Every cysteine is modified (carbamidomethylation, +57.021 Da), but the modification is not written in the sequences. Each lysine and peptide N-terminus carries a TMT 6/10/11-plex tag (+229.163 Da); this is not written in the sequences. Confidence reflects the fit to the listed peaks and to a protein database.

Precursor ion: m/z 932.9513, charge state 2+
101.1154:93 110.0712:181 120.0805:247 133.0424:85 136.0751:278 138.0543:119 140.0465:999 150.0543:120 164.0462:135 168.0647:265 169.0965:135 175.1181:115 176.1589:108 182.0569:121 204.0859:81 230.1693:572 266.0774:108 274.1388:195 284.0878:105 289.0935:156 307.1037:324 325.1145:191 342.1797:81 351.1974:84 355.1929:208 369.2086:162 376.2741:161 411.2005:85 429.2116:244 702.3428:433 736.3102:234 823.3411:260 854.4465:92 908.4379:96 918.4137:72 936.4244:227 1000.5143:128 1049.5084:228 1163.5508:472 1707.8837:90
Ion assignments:
120.08: imm. F
133.04: imm. C(cam)
230.17: intact tag
274.14: y3
342.18: internal-PPF
429.21: internal-PPFS
702.34: y7
736.31: b5
823.34: b6
918.41: b7-18
936.42: b7
1049.51: b8
1163.55: b9
Assignment: SSGCDSILNPPFSPAS
Confidence: fairly high, 90%
Precursor mass error: +0.3 ppm | Source protein: Uncharacterized protein (NEMVEDRAFT_v1g205769, A7S2H1) | Protein positions: 1034-1049 | Neutral mass: 1863.888 Da | Order not shown by the fragments: S1-D5, P10-S13, P14-S16

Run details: Sampled organism(s): Nematostella vectensis. Experimental condition: material: decellularized mesoglea (extracellular matrix). Proteins were proteolysed with trypsin. Which instrument? Q Exactive.